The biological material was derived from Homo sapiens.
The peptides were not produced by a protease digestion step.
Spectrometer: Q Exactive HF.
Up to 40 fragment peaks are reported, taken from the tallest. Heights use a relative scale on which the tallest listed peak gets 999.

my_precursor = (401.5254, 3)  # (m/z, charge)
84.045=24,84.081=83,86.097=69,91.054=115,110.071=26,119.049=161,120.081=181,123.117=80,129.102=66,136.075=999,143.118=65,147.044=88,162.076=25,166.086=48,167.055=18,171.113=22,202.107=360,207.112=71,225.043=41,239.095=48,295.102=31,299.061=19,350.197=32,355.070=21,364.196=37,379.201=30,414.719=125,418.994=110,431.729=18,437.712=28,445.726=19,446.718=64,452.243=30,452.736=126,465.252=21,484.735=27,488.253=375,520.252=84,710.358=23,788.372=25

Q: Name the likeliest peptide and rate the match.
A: YAVRDREM[Oxidation]F
P(correct): 0.99
Close rivals: none close

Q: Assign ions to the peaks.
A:
- 84.045: imm. E-H2O
- 120.081: imm. F
- 136.075: imm. Y
- 166.086: y1
- 207.112: a2
- 445.726: b7^2
- 452.736: y7-CH4SO^2
- 484.735: y7^2
- 488.253: y8-CH4SO^2
- 520.252: y8^2

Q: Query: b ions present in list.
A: b7.

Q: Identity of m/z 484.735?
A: Ion y7^2 is the peak at m/z 484.735: the last 7 residues (VRDREMF), charge 2+.

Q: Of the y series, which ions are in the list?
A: y1, y7 and y8.